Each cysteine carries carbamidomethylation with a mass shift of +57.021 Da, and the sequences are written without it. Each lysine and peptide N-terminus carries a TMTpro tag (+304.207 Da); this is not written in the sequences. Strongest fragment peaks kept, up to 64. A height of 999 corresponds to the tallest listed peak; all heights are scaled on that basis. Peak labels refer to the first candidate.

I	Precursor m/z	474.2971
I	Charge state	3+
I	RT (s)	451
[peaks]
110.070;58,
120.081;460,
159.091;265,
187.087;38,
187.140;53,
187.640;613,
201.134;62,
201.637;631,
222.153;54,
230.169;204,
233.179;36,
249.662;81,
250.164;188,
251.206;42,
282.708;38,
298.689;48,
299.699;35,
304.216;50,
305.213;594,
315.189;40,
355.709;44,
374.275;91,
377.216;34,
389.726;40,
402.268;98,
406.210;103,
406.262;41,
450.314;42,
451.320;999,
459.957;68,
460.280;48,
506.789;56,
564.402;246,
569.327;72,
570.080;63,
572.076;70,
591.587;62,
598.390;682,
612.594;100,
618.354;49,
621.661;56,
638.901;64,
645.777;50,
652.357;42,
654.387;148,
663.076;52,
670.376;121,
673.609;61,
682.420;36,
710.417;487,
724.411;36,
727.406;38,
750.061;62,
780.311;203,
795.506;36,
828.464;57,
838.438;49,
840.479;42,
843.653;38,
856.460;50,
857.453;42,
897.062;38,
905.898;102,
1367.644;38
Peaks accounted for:
y1	451.320
y2	598.390
y2^2	299.699
b1	402.268
b4	710.417
a1	374.275
a4	682.420
immonium F	120.081
intact tag	305.213
What it could be:
* PPPNLFK | 90%
PTMs: only the fixed ones
Chemical formula: C56[13C]14H111N11[15N]4O15
Theoretical neutral mass: 1419.8735 Da
Precursor mass error: -2.8 ppm
Bonds covered: 4 of 6
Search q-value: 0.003

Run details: The sample derives from Homo sapiens. Recorded for this sample: run type: fraction series; material: spinal cord tissue; extract: high-pH reversed-phase peptide fraction; fraction: 28. Proteins were proteolysed with trypsin. Instrument = Orbitrap Astral; fragmentation = HCD.